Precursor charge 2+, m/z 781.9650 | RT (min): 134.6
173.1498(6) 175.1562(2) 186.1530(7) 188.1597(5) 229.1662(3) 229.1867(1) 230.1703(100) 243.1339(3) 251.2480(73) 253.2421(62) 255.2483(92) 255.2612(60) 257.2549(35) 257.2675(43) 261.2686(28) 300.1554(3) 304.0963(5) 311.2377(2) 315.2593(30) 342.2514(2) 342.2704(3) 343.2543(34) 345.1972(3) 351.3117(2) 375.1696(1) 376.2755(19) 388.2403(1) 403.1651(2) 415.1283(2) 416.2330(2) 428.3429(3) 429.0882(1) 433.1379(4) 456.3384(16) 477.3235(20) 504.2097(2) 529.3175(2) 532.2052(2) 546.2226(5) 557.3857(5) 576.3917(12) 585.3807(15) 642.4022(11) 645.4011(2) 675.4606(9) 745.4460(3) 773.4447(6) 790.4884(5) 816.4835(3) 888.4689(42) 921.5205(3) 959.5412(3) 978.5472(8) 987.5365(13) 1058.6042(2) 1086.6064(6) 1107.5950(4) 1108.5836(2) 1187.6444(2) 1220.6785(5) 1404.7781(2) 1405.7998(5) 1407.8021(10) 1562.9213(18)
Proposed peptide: [+229.1629]-ILEGMDVVTK[+229.1629], 0.99
Formula: C64[13C]8H125N13[15N]2O20S; Theoretical neutral mass: 1561.9155 Da; Explained intensity: 46%; Bond coverage: 9 of 9; Source protein: Peptidyl-prolyl cis-trans isomerase (A0A3Q2C785); Organism: Cyprinodon variegatus
Matched peaks:
  230.1703 whole tag
  300.1554 LEG internal
  304.0963 GMD internal
  315.2593 a1
  343.2543 b1
  376.2755 y1
  403.1651 GMDV internal
  428.3429 a2
  433.1379 EGMD internal
  456.3384 b2
  477.3235 y2
  557.3857 a3
  576.3917 y3
  585.3807 b3
  642.4022 b4
  675.4606 y4
  745.4460 a5
  773.4447 b5
  790.4884 y5
  888.4689 b6
  921.5205 y6
  959.5412 a7
  978.5472 y7
  987.5365 b7
  1058.6042 a8
  1086.6064 b8
  1107.5950 y8
  1187.6444 b9
  1220.6785 y9
  1562.9213 prec

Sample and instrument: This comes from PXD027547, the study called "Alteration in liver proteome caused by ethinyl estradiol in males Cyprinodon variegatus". The sample was prepared from Cyprinodon variegatus. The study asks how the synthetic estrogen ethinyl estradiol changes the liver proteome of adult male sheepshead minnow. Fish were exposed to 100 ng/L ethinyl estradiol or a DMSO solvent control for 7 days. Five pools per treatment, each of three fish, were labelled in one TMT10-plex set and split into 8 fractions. The digestion used trypsin. The mass spectrometer used for acquisition was LTQ Orbitrap Elite.